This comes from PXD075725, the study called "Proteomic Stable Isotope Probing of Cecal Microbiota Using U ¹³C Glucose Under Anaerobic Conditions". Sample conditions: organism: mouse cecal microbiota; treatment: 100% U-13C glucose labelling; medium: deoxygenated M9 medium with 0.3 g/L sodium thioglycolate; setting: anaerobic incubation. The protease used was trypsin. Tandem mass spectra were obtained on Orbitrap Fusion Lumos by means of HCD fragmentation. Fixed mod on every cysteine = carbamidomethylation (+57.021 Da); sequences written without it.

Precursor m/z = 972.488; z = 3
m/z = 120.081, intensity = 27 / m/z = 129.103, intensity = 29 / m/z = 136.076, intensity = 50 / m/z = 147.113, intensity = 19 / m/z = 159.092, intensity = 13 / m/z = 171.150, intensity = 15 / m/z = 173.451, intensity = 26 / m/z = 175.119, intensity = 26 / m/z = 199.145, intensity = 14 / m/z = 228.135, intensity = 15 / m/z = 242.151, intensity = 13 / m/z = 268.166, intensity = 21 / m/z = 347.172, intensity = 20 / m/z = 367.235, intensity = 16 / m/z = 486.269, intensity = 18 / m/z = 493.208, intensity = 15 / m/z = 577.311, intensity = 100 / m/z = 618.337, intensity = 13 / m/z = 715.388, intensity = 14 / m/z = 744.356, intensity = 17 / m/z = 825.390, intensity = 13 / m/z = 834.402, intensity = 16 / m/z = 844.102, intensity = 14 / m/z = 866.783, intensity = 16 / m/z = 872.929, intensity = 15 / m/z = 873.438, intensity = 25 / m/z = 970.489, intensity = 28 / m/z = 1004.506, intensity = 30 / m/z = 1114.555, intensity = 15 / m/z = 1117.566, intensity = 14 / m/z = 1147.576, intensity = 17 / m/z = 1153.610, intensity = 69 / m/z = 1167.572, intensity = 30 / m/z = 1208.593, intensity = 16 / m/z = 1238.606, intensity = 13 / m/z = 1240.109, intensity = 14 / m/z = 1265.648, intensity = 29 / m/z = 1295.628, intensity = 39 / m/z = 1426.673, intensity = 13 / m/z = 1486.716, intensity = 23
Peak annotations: 175.12 (y1+ +R) | 1153.61 (y11+) | 577.31 (y11++) | 715.39 (y13++ +YL) | 866.78 (y22+++) | 1486.72 (b12+) | 825.39 (b13++ +Y) | 872.93 (b14-H2O++) | 1238.61 (b22-NH3++) | 268.17 (internal LPG) | 486.27 (internal TDIR) | 120.08 (imm F) | 136.08 (imm Y) | 159.09 (imm W) | 873.44 (b14-H2O++ iso1)
Possible identities: {"TTDIRPIWCEVDYLPGPHGTAIFTR": 0.60}
Measured neutral mass: 2914.442 Da